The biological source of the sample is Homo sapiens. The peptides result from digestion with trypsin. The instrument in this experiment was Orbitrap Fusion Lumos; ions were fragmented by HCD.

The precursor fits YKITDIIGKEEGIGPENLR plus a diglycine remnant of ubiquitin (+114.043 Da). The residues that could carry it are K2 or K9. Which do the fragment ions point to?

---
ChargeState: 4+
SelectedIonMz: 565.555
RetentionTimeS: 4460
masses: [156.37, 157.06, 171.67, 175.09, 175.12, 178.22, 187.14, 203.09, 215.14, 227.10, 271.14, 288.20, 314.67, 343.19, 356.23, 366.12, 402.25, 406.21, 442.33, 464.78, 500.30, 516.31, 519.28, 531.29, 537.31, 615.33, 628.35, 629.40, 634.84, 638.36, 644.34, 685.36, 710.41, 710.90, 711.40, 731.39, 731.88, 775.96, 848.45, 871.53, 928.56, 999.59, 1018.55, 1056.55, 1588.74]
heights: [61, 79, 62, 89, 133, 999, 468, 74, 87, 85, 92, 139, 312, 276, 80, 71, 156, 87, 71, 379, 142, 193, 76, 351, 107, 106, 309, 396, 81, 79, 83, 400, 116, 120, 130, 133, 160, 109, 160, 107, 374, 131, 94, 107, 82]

Site: K2. Peptide: YK[GG]ITDIIGKEEGIGPENLR. Checked against b2+ at 406.21, b6+ at 848.45 and b8+ at 1018.55: K2 fits, no fit for K9.

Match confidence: very high, 99%
Fragment ions:
y6+ 685.36
y4+ 531.29
y5++ 314.67
y5+ 628.35
y6++ 343.19
b6+ 848.45
y3+ 402.25
y2+ 288.20
y1+ 175.12
b12++ 731.39
b8+ 1018.55
b2+ 406.21
b10++ 638.36
b3+ 519.28